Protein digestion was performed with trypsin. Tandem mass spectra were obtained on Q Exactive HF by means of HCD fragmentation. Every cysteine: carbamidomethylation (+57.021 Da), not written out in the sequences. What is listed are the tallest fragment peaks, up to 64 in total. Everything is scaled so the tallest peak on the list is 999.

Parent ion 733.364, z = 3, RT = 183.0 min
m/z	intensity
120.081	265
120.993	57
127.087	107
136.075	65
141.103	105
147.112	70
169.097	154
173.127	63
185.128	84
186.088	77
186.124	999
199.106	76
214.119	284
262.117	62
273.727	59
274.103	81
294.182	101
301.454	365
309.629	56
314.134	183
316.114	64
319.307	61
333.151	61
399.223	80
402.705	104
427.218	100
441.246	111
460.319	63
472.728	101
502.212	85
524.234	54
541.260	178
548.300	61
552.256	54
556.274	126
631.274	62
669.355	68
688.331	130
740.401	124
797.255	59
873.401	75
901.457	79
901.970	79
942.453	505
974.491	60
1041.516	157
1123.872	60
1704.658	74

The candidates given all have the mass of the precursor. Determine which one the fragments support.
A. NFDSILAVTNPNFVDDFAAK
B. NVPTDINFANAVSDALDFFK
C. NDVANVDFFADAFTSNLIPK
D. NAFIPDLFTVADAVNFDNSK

Which one? B, NVPTDINFANAVSDALDFFK. Matches (b and y ions) = 2 for A, 10 for B, 1 for C and 3 for D.

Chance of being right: 99%
Identified fragments:
  120.081 imm. F
  147.112 y1
  185.128 AL internal
  186.088 AN internal
  186.124 a2
  199.106 PT internal
  214.119 b2
  262.117 NF internal
  274.103 SDA internal
  294.182 y2
  314.134 PTD internal
  427.218 PTDI internal
  441.246 y3
  541.260 PTDIN internal
  556.274 y4
  669.355 y5
  688.331 PTDINF internal
  740.401 y6
  901.457 b8
  942.453 y8
  1041.516 y9